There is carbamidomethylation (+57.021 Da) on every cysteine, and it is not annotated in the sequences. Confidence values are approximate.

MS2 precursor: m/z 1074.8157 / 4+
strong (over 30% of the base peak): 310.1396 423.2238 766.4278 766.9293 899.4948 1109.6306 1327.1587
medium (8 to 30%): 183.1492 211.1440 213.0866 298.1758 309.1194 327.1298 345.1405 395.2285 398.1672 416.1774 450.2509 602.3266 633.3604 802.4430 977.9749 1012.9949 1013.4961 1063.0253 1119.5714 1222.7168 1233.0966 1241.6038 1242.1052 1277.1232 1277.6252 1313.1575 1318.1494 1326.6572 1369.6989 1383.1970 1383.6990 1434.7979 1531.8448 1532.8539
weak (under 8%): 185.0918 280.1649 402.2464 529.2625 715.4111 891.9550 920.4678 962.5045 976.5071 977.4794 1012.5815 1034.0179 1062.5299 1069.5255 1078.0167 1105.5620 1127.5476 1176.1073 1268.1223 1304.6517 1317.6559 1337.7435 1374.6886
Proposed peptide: ESQAIGDYVLAHAYLRDDHVLDAVLPPDIPIPSIAEVQR (99%)
Modifications: none
Elemental formula: C193H303N51O60
Monoisotopic mass: 4295.2226 Da
Share of listed intensity explained: 85%
Bonds covered: 19 of 38
Protein: AMP nucleosidase (amn, P0AE13)
Location: 311-349
Neutral mass: 4295.234 Da
Assignments: 183.1492 (int(LP-CO)) | 185.0918 (int(PS)) | 211.1440 (int(LP)) | 213.0866 (int(PD)) | 280.1649 (int(IPS-H2O)) | 298.1758 (int(IPS)) | 310.1396 (int(PPD)) | 327.1298 (b3-H2O) | 345.1405 (b3) | 395.2285 (int(PIPS)) | 398.1672 (b4-H2O) | 402.2464 (y3) | 416.1774 (b4) | 423.2238 (int(LPPD)) | 450.2509 (y8++) | 529.2625 (b5) | 602.3266 (y5) | 633.3604 (int(PPDIPI)) | 715.4111 (y6) | 766.4278 (y14++) | 766.9293 (y14++ isotope) | 802.4430 (y7) | 899.4948 (y8) | 1012.5815 (y9) | 1078.0167 (b19++) | 1109.6306 (y10) | 1127.5476 (b20++) | 1222.7168 (y11) | 1233.0966 (b22-NH3++) | 1241.6038 (b22++) | 1242.1052 (b22++ isotope) | 1268.1223 (b23-H2O++) | 1277.1232 (b23++) | 1277.6252 (b23++ isotope) | 1317.6559 (b24-H2O++) | 1318.1494 (b24-NH3++) | 1326.6572 (b24++) | 1327.1587 (b24++ isotope) | 1337.7435 (y12) | 1383.1970 (b25++) | 1383.6990 (b25++ isotope) | 1434.7979 (y13) | 1531.8448 (y14) | 1532.8539 (y14 isotope)

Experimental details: The sample originates from Escherichia coli. Escherichia coli K12 cells were grown with the photo-reactive amino acid photo-leucine and UV crosslinked in vivo; the membrane fraction was digested and crosslinked peptides enriched by strong cation exchange and size-exclusion chromatography. The crosslinks serve as distance restraints for AlphaLink, a modified AlphaFold2 that integrates experimental contacts into structure prediction. Experimental condition: run type: fraction series; strain: K12; material: cells; treatment: photo-leucine labelling and in-cell UV crosslinking; dose: 0.75 mM photo-leucine; time: 22 h growth; medium: M9 minimal medium with 0.2% glucose; extract: membrane fraction, crosslinked peptides enriched by SCX and SEC; fraction: SCX18_SEC6. Protease: trypsin. Source instrument: Orbitrap Fusion Lumos.